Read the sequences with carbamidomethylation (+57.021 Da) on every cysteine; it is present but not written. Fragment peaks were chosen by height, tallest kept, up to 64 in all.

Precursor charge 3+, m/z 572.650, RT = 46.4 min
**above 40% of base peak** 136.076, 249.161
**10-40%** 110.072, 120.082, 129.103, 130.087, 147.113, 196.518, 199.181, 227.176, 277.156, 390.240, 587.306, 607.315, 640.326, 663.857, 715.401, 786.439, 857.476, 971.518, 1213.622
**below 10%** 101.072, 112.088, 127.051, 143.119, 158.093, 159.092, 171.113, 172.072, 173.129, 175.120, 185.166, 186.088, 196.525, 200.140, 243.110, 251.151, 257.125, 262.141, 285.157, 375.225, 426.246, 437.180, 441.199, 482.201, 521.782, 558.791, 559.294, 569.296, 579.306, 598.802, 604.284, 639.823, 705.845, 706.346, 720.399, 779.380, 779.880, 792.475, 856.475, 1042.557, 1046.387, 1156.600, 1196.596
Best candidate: YLLIGNANAAKPDLDK, very strong
Monoisotopic mass: 1714.9254 Da
Share of listed intensity explained: 74%
Backbone bonds with an ion: 13 of 15
Protein: Mitochondrial import receptor subunit TOM70 (TOMM70, O94826)
Protein positions: 339-354
Protein's organism: Homo sapiens
Neutral mass: 1714.928 Da
Stretches of unproven order: Y1-L2, P12-D13
Fragment annotation:
y1	147.11
y2	262.14
y3	375.23
y5	587.31
y6	715.40
y7	786.44
y8	857.48
y9	971.52
y10	1042.56
y10^2	521.78
y11	1156.60
y12	1213.62
y12^2	607.32
y13^2	663.86
y14^2	720.40
b2	277.16
b3	390.24
y1-18	129.10
y1-17	130.09
y5-18	569.30
y12-17	1196.60
y12-17^2	598.80
a2	249.16
internal-IG-28	143.12
internal-NA-28	158.09
internal-IG	171.11
internal-GN	172.07
internal-NA	186.09
internal-LL-28	199.18
internal-AK	200.14
internal-LL	227.18
internal-GNA	243.11
internal-ANA	257.13
internal-IGN	285.16
internal-PDLD	441.20
Imm-Y	136.08

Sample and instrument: The sample was sourced from Homo sapiens. Spectra were acquired by HCD fragmentation.